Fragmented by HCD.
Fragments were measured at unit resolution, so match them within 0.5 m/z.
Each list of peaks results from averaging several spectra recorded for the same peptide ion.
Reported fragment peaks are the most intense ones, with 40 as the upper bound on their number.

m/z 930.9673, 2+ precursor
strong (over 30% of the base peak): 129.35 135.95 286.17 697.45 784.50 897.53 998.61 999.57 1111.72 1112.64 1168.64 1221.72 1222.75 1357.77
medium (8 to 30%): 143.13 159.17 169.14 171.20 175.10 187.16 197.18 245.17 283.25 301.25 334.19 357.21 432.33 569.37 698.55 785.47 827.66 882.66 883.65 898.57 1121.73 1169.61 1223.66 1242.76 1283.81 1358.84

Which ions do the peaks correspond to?
175.10: y1, 432.33: y4, 569.37: y5, 697.45: y7, 784.50: y8, 897.53: y9, 998.61: y10, 1111.72: y11, 1242.76: y12, 1357.77: y13, 171.20: b2, 286.17: b3, 357.21: b4, 1221.72: b12, 143.13: a2, 785.47: y8 isotope, 898.57: y9 isotope, 999.57: y10 isotope, 1112.64: y11 isotope, 1222.75: b12 isotope, 1358.84: y13 isotope

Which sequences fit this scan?
GLDAFDMITLSGAHSIGR, very high, 99%

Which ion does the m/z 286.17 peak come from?
Identity of m/z 286.17: b3 - the first 3 residues (GLD), charge 1+.